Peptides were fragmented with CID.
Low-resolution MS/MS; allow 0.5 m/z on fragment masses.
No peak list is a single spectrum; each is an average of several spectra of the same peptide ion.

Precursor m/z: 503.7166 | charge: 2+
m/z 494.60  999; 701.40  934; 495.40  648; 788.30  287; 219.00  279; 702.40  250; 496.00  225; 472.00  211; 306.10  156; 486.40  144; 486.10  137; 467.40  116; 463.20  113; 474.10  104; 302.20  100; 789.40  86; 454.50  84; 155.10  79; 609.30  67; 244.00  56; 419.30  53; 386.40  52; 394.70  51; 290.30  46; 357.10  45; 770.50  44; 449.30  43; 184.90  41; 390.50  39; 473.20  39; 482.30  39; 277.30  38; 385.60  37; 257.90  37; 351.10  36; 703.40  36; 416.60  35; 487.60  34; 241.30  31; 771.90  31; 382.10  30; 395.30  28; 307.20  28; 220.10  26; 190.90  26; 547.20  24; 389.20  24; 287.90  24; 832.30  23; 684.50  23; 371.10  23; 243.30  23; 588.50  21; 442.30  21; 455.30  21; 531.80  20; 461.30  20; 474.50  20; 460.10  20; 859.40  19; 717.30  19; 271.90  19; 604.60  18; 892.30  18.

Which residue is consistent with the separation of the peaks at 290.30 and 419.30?
The match is glutamate (E): gap 129.00, residue mass 129.04.

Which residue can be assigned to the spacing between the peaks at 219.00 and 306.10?
The distance between the peaks is 87.10, which fits the residue mass of serine (S), 87.03.

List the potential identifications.
#1 M(ox)ASPGQEDR - 0.99

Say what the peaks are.
b2 = 219.00 | y2 = 290.30 | b3 = 306.10 | y3 = 419.30 | b5-H2O = 442.30 | parent-H2O++ = 494.60 | y4 = 547.20 | y6 = 701.40 | y6 iso1 = 702.40 | b7 = 717.30 | y7-H2O = 770.50 | y7 = 788.30 | y7 iso1 = 789.40 | b8 = 832.30